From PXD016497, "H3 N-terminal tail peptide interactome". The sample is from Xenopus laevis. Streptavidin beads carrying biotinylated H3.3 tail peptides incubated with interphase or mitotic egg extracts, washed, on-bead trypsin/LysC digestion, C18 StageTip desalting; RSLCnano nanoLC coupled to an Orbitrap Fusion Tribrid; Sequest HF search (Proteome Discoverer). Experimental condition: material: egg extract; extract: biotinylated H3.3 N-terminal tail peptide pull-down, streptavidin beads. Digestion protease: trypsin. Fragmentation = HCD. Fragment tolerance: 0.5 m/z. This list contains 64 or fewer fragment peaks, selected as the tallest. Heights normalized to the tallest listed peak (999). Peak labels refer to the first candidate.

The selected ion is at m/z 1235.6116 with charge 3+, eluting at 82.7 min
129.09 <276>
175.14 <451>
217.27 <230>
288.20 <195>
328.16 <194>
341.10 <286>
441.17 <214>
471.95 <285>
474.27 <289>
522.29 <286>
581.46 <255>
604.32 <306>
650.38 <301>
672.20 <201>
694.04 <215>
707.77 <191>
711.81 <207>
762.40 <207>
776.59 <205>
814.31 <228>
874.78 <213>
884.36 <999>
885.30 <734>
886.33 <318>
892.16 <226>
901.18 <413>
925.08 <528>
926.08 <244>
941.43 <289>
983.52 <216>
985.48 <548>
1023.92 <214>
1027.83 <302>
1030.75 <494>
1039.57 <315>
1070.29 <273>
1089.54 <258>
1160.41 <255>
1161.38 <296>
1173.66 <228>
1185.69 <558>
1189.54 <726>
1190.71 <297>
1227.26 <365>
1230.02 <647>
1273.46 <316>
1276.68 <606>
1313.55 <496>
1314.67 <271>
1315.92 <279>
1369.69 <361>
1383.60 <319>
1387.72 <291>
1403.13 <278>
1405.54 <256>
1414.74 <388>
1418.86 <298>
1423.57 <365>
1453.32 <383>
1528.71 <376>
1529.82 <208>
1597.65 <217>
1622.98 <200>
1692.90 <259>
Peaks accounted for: 175.14 y1; 522.29 y4; 650.38 y5; 884.36 y7; 985.48 y8; 1185.69 y10; 1313.55 y12; 1414.74 y13; 707.77 y13(2+); 1528.71 y14; 814.31 y15(2+); 1160.41 y21(2+); 474.27 b5; 941.43 b9; 1273.46 b12; 694.04 b13(2+); 874.78 b16(2+); 1039.57 b19(2+); 1230.02 precursor-H2O(3+); 1314.67 y12+i; 1529.82 y14+i
Candidate: GPFTADSHQNFALSFQLTDVNTGASLTPHQTFVR (prob. 90%)
Modified residues: none
Theoretical neutral mass: 3703.8019 Da
Share of listed intensity explained: 37%
Taxon: Xenopus laevis
Measured neutral mass: 3703.813 Da